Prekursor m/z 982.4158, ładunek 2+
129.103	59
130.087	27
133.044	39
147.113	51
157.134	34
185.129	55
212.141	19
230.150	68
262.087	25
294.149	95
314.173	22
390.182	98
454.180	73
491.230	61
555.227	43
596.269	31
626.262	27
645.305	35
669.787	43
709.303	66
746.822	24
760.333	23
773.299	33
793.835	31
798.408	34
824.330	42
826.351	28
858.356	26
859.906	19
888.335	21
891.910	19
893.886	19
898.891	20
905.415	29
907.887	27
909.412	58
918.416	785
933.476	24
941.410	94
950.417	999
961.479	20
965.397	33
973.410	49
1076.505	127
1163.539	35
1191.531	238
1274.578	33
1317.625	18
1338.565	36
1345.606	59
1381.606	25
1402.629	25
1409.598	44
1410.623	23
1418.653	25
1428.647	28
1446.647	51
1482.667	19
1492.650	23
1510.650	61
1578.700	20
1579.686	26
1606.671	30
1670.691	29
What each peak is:
m/z 129.103: y1-H2O
m/z 130.087: y1-NH3
m/z 133.044: C(cam) immonium
m/z 147.113: y1
m/z 157.134: a2
m/z 185.129: b2
m/z 230.150: y2-CH4SO
m/z 294.149: y2
m/z 314.173: b3
m/z 390.182: y3-CH4SO
m/z 454.180: y3
m/z 491.230: y4-CH4SO
m/z 555.227: y4
m/z 596.269: b10++
m/z 626.262: y5
m/z 669.787: b11++
m/z 709.303: y6-CH4SO
m/z 746.822: b13-H2O++
m/z 773.299: y6
m/z 798.408: b7
m/z 824.330: y7-CH4SO
m/z 888.335: y7
m/z 933.476: a8
m/z 950.417: precursor-CH4SO++
m/z 961.479: b8
m/z 973.410: precursor-H2O++
m/z 1076.505: b9
m/z 1163.539: a10
m/z 1191.531: b10
m/z 1338.565: b11
m/z 1345.606: b12-CH4SO
m/z 1381.606: a12
m/z 1409.598: b12
m/z 1446.647: b13-CH4SO
m/z 1492.650: b13-H2O
m/z 1510.650: b13
m/z 1670.691: b14
Candidate peptides:
1. LAEQAERYDDM[Oxidation]ATC[Carbamidomethyl]M[Oxidation]K (0.99)
Modified residues: oxidation on M11, carbamidomethylation on C14 and oxidation on M15; Formula: C78H126N22O31S3; Error: +2.5 ppm; Intensity explained: 65%; Cleavages seen: 11 of 15; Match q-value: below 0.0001; Protein: 14-3-3 protein theta (YWHAQ, P27348); Location: 12-27; Neutral mass: 1962.817 Da; Order not shown by the fragments: L1-A2, Q4-R7

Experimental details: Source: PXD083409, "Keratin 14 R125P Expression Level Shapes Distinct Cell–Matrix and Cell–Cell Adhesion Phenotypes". Sample: Homo sapiens. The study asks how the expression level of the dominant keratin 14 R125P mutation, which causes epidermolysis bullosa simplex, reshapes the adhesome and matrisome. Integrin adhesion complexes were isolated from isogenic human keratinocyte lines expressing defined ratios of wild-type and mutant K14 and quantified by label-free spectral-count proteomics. Cleavage enzyme: trypsin. Spectra from Q Exactive HF.